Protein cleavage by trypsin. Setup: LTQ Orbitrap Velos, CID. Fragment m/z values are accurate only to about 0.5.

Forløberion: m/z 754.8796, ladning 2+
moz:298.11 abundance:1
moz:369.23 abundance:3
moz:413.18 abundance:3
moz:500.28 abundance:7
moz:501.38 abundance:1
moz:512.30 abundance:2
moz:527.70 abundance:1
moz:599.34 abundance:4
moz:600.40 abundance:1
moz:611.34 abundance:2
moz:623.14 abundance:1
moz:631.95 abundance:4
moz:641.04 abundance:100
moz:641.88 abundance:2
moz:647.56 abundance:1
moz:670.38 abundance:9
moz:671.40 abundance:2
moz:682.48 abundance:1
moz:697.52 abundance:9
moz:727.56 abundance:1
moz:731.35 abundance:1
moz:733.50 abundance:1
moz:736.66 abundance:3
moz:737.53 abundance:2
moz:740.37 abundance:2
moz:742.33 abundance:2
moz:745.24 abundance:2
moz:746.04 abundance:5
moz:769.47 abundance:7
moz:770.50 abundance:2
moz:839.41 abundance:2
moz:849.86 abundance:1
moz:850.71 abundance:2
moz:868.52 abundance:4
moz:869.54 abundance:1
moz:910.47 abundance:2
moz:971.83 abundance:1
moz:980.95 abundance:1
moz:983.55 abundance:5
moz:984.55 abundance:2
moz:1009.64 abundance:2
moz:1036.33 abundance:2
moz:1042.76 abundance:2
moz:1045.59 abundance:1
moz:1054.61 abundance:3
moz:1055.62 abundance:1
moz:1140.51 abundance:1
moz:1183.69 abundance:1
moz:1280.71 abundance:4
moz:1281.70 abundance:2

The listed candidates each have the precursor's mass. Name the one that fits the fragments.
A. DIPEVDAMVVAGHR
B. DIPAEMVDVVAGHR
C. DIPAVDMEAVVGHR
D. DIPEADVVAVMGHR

Best fit: D
The matched b and y ions number 10 for A, 7 for B, 8 for C and 18 for D.

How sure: 0.99
Fragment annotation: 369.23 = y3, 500.28 = y4, 599.34 = y5, 670.38 = y6, 769.47 = y7, 868.52 = y8, 983.55 = y9, 1054.61 = y10, 1280.71 = y12, 641.04 = y12^2, 697.52 = y13^2, 740.37 = b7, 839.41 = b8, 910.47 = b9, 1009.64 = b10, 631.95 = y12-H2O^2, 746.04 = p-H2O^2, 501.38 = y4 M+1, 600.40 = y5 M+1, 671.40 = y6 M+1, 770.50 = y7 M+1, 869.54 = y8 M+1, 984.55 = y9 M+1, 1055.62 = y10 M+1, 1281.70 = y12 M+1